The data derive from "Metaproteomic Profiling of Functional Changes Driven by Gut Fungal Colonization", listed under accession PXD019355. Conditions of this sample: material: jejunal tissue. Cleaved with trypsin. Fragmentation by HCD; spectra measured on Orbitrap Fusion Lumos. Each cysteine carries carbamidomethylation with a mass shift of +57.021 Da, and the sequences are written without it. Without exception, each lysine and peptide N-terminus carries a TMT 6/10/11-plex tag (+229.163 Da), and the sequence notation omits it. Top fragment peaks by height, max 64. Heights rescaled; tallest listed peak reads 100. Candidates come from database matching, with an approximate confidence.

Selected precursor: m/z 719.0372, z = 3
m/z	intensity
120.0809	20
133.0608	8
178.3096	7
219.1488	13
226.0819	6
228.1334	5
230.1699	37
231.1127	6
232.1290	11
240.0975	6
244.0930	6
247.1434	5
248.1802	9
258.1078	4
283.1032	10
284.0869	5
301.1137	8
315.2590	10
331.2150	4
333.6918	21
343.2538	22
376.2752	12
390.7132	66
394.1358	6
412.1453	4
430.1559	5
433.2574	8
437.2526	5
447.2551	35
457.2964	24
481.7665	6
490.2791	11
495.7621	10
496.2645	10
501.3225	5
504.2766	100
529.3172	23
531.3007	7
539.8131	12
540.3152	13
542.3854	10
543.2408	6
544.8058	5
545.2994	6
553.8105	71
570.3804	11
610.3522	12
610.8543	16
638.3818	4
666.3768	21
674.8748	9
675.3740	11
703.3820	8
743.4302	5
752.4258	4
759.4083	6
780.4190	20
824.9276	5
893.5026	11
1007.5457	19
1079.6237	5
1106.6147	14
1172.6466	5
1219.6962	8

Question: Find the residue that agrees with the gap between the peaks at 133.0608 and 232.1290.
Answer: Difference 99.0682, in line with valine (V) (residue mass 99.0684).

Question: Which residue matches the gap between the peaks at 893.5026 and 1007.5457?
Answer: The peaks are 114.0431 apart, matching asparagine (N) with residue mass 114.0429.

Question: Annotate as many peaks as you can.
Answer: {"133.0608": "y1 +N", "232.1290": "y2 +V", "343.2538": "b1 +L", "529.3172": "b3 +GE", "666.3768": "b4 +H", "333.6918": "b4++", "780.4190": "b5 +N", "390.7132": "b5++", "893.5026": "b6 +I", "447.2551": "b6++", "1007.5457": "b7 +N", "504.2766": "b7++", "1106.6147": "b8 +V", "553.8105": "b8++", "1219.6962": "b9 +L", "610.3522": "b9++", "674.8748": "b10++ +E", "703.3820": "b11++ +G", "824.9276": "b13++ +NE", "495.7621": "b7-NH3++", "544.8058": "b8-H2O++", "545.2994": "b8-NH3++", "315.2590": "a1", "501.3225": "a3", "638.3818": "a4", "752.4258": "a5", "219.1488": "internal-FV-CO", "226.0819": "internal-NE-H2O", "228.1334": "internal-NI", "240.0975": "internal-EQ-H2O", "244.0930": "internal-NE", "247.1434": "internal-FV", "258.1078": "internal-EQ", "283.1032": "internal-EGN-H2O", "301.1137": "internal-EGN", "430.1559": "internal-EGNE", "120.0809": "imm(F)", "230.1699": "whole tag", "496.2645": "b7-NH3++ iso1", "610.8543": "b9++ iso1", "675.3740": "b10++ iso1"}

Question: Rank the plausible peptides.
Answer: LGEHNINVLEGNEQFVN
P(correct): 0.99

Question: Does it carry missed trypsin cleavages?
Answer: Count: 0.

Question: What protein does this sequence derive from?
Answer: Trypsin-4 (Try4, Q9R0T7), residues 73 to 89 (not unique: other genes encoding it, 3).

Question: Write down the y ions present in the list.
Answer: y1 and y2.

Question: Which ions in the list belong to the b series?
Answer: b1, b3, b4, b5, b6, b7, b8, b9, b10, b11 and b13.